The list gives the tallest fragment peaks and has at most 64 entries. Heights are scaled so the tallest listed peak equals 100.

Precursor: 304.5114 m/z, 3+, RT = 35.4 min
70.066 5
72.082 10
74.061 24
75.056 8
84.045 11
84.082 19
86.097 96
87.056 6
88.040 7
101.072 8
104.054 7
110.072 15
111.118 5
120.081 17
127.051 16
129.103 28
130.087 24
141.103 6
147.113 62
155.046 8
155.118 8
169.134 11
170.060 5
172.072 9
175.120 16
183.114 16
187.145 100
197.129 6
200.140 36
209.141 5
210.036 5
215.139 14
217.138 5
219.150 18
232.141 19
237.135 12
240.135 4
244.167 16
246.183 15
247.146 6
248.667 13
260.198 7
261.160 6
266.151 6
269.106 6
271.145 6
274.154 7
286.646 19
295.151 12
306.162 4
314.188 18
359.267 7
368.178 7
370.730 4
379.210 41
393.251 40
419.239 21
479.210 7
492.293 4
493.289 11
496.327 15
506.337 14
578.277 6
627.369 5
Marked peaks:
ion	m/z
y1 +K	147.113
y1++	74.061
y2 +L	260.198
y3 +V	359.267
y4 +H	496.327
y4++	248.667
y5 +M	627.369
y5++	314.188
y6++ +L	370.730
b2 +GN	172.072
y1-H2O	129.103
y1-NH3	130.087
y7-NH3++	419.239
b2-NH3	155.046
internal MHV	368.178
immonium V	72.082
immonium K-NH3	84.082
immonium L/I	86.097
immonium N	87.056
immonium M	104.054
immonium H	110.072
Candidate peptides:
- GNLMHVLK (almost certain)
Mods: none
Intensity explained: 41%
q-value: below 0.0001
Residues the ladder does not order: G1-N2

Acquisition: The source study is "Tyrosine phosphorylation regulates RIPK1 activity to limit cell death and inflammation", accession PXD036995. organism=Homo sapiens. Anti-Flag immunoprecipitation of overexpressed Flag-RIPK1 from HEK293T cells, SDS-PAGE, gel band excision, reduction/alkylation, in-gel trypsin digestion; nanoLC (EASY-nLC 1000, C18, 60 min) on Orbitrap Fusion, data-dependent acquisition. The sample: strain: HEK293T; material: cells; genotype: overexpression of Flag-tagged human RIPK1; treatment: anti-Flag pull-down of Flag-RIPK1; extract: anti-Flag immunoprecipitate, in-gel tryptic digest. Protease used: trypsin. Instrument: Orbitrap Fusion (fragmentation by HCD).